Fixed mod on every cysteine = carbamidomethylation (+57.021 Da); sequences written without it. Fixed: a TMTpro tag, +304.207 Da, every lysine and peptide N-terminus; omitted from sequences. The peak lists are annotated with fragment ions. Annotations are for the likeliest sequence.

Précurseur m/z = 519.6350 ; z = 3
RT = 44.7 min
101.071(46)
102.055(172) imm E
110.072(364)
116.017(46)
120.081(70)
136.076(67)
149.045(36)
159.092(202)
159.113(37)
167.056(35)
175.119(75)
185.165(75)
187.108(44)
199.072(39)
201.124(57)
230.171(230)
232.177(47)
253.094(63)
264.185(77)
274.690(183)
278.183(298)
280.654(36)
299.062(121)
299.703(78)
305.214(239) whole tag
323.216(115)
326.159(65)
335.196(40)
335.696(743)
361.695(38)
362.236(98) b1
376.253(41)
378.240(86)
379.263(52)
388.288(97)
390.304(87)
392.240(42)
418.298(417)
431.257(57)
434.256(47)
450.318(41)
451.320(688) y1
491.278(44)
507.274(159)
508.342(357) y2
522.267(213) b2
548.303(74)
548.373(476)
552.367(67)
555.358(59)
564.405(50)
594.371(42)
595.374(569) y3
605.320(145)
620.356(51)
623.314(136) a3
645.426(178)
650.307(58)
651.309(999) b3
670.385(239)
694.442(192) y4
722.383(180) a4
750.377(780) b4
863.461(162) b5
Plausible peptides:
1. GCEVIVSGK [secure]
Modified residues: only the fixed ones
Chemical formula: C55[13C]14H119N13[15N]4O20S
Error: -3.7 ppm
Bond coverage: 8 of 8
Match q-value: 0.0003
Neutral mass: 1555.883 Da
Stretches of unproven order: none

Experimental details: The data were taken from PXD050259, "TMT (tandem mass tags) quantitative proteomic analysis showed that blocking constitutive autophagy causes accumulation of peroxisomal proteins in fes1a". The specimen is from Arabidopsis thaliana. The sample: material: seedlings; medium: MS solid medium. Protease for the digest: trypsin. The peptide ions were fragmented by HCD; the mass spectrometer was Q Exactive HF.